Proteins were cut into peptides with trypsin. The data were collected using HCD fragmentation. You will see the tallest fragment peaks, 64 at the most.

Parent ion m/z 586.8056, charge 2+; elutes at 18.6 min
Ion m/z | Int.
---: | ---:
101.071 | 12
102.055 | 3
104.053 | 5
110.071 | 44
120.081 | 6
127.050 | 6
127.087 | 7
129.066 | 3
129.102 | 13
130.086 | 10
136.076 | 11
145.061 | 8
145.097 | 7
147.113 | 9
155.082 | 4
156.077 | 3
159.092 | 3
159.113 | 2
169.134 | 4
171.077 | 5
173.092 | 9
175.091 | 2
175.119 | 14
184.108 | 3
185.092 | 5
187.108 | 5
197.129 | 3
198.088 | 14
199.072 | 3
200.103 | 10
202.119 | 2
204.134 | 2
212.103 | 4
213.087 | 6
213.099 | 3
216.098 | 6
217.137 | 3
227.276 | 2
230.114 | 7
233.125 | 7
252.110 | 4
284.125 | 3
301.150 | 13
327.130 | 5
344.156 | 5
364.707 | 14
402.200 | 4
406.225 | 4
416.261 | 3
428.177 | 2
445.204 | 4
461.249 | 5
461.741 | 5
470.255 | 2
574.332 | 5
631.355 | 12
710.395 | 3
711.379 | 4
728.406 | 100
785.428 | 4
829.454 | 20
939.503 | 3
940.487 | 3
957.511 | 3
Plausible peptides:
* [Carbamyl]-TAQTPGGTGALR | 85%
PTMs: carbamylation on the N-terminus
Error: +1.8 ppm
Share of listed intensity explained: 59%
Cleavages seen: 8 of 11
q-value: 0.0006
Stretches of unproven order: G7-T8, G9-L11
Marked peaks: 101.071 [immonium Q] | 127.087 [int PG-CO] | 129.066 [int GA] | 145.061 [b1] | 155.082 [int PG] | 175.119 [y1] | 198.088 [b2-H2O] | 200.103 [int AQ] | 202.119 [int QT-CO] | 212.103 [int PGG] | 216.098 [b2] | 230.114 [int QT] | 301.150 [int AQT] | 327.130 [b3-NH3] | 344.156 [b3] | 364.707 [y8++] | 406.225 [y9-H2O++] | 416.261 [y4] | 428.177 [b4-NH3] | 445.204 [b4] | 470.255 [y10-H2O++] | 574.332 [y6] | 631.355 [y7] | 710.395 [y8-H2O] | 711.379 [y8-NH3] | 728.406 [y8] | 829.454 [y9] | 939.503 [y10-H2O] | 940.487 [y10-NH3] | 957.511 [y10]